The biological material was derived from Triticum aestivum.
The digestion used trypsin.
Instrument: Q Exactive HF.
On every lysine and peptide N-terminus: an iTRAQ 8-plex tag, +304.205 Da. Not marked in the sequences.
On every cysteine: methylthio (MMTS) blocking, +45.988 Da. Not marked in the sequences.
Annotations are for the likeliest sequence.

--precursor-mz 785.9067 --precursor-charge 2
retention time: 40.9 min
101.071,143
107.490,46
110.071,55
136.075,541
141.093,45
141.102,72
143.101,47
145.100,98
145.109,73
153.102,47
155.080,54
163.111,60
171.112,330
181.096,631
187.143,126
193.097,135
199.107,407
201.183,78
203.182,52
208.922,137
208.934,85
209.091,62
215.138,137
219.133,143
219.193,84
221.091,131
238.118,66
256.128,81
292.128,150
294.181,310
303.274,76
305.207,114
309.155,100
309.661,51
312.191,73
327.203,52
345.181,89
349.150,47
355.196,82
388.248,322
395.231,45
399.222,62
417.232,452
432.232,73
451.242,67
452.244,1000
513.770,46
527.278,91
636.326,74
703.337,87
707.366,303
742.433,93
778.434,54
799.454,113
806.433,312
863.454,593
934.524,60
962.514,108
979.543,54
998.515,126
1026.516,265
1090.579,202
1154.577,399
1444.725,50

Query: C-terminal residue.
Serine [S].

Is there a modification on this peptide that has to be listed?
Yes, report oxidation on M1.

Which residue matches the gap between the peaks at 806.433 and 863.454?
Measured gap 57.021 versus residue mass 57.021: a match to glycine (G).

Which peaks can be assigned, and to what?
101.071 is immonium Q | 136.075 is immonium Y | 171.112 is int AV | 181.096 is int PT-H2O | 187.143 is int TL-CO | 193.097 is int GY-CO | 199.107 is int PT | 215.138 is int TL | 219.133 is y2 | 221.091 is int GY | 238.118 is int PSA-H2O | 256.128 is int PSA | 292.128 is int YQ | 294.181 is int PTL-H2O | 312.191 is int PTL | 349.150 is int GYQ | 355.196 is int PSAV | 399.222 is y4-H2O | 417.232 is y4 | 452.244 is b1 | 527.278 is y5-H2O | 636.326 is b3 | 707.366 is b4 | 742.433 is b5-CH4SO | 778.434 is a5 | 799.454 is b6-CH4SO | 806.433 is b5 | 863.454 is b6 | 962.514 is b7-CH4SO | 1026.516 is b7 | 1090.579 is b8-CH4SO | 1154.577 is b8

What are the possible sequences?
M[+15.9949]PSAVGYQPTLS
Confidence: secure

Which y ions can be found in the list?
y2 and y4.

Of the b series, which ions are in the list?
b1, b3, b4, b5, b6, b7 and b8.

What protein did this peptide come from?
ATP synthase subunit beta, chloroplastic (atpB, P20858), residues 292 to 303 (shared; other genes: 9).